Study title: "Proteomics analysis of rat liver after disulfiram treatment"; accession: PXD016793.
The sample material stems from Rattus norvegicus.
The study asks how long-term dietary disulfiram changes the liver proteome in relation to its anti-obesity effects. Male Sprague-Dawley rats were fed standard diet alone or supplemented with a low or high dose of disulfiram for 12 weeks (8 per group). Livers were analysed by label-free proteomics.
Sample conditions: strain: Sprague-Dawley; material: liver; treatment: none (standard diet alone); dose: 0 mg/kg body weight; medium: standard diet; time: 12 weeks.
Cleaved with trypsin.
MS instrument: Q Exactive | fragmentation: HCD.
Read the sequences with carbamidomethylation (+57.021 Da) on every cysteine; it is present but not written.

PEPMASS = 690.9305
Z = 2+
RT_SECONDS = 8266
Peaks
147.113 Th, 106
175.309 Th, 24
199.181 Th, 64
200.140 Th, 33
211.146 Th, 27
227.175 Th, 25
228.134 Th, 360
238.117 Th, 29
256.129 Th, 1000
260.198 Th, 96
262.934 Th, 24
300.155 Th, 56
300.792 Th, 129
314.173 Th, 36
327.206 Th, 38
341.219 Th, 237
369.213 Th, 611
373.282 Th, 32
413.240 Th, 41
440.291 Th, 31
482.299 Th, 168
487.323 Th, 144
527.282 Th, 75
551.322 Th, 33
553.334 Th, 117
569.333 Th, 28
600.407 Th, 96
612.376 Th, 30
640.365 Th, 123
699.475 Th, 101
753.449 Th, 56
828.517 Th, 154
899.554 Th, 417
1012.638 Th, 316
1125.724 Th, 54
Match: (fo)-NLLLAEVINIIK
Certainty: 0.90
Close rivals: -
Mods: formylation on the N-terminus
Calculated mass: 1379.8388 Da
Error: +5.5 ppm
Matched intensity: 87%
Cleavages seen: 10 of 11
Source protein: 4-aminobutyrate aminotransferase, mitochondrial (Abat, P50554)
Organism: Rattus norvegicus
Ions assigned: y(1) at 147.11 | internal LL-CO at 199.18 | internal LL at 227.18 | a(2) at 228.13 | b(2)-H2O at 238.12 | b(2) at 256.13 | y(2) at 260.20 | internal AEV at 300.16 | internal LAE at 314.17 | a(3) at 341.22 | b(3) at 369.21 | y(3) at 373.28 | internal LAEV at 413.24 | b(4) at 482.30 | y(4) at 487.32 | b(5) at 553.33 | y(5) at 600.41 | y(6) at 699.48 | y(7) at 828.52 | y(8) at 899.55 | y(9) at 1012.64 | y(10) at 1125.72